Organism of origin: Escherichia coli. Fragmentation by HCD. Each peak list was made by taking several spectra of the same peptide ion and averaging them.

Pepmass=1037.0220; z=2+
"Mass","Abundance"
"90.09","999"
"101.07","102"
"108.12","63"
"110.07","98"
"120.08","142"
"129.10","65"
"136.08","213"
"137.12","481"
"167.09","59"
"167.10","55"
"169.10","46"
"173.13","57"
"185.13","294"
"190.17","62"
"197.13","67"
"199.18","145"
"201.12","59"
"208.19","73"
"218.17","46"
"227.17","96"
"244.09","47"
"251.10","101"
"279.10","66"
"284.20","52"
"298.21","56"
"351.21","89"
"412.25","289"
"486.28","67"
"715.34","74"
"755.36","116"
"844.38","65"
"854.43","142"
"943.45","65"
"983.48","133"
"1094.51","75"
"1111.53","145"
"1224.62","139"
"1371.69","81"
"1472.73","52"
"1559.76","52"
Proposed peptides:
- K(+8.01)VDYSTFLQEVNNDQVR(+10.01): 99%
PTMs: a heavy SILAC label on K1 and a heavy SILAC label on R17
Elemental formula: C77[13C]12H139N19[15N]6O31
From protein: ATP-dependent zinc metalloprotease FtsH (ftsH, P0AAI3)
Protein positions: 31-47
Species: Escherichia coli
Order taken from the database: K1-D3, N12-D14
Assignments: 185.13 is y1; 412.25 is y3; 136.08 is immonium Y; 1111.53 is y9; 120.08 is immonium F; 854.43 is y7; 1224.62 is y10; 983.48 is y8; 755.36 is y6; 101.07 is immonium Q; 251.10 is int(YS); 351.21 is b3; 1371.69 is y11; 1094.51 is y9-NH3; 208.19 is a2; 279.10 is int(DY); 1472.73 is y12; 284.20 is y2; 1559.76 is y13; 244.09 is int(DQ); 218.17 is b2-H2O